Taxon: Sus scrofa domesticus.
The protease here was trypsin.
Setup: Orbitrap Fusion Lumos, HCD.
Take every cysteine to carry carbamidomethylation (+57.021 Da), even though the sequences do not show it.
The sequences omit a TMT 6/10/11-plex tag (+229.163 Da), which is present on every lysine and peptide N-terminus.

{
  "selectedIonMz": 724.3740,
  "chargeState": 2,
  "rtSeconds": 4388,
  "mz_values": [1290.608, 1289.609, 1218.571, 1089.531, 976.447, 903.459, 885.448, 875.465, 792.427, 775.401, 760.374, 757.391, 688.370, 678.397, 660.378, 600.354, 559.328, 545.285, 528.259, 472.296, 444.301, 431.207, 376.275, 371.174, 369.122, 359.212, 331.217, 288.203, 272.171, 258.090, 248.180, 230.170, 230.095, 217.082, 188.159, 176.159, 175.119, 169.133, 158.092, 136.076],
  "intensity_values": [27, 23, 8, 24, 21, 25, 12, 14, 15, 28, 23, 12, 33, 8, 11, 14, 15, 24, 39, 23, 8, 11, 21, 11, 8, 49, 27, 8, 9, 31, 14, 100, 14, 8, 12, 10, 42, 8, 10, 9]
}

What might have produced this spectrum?
EISESQPCLR, confident, 99%

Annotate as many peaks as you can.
{"158.092": "y1-NH3", "175.119": "y1", "217.082": "int SE", "230.095": "int PC-CO", "230.170": "whole tag", "258.090": "int PC", "288.203": "y2", "331.217": "a1", "359.212": "b1", "371.174": "int PCL", "431.207": "y3-NH3", "444.301": "a2", "472.296": "b2", "528.259": "y4-NH3", "545.285": "y4", "559.328": "b3", "660.378": "a4", "688.370": "b4", "757.391": "b5-H2O", "760.374": "y6", "775.401": "b5", "875.465": "a6", "885.448": "b6-H2O", "903.459": "b6", "976.447": "y8", "1089.531": "y9"}

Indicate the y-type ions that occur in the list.
y1, y2, y4, y6, y8 and y9.

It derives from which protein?
SP140 nuclear body protein (SP140, A0A8W4FK58), residues 619 to 628 (shared; other genes: 2).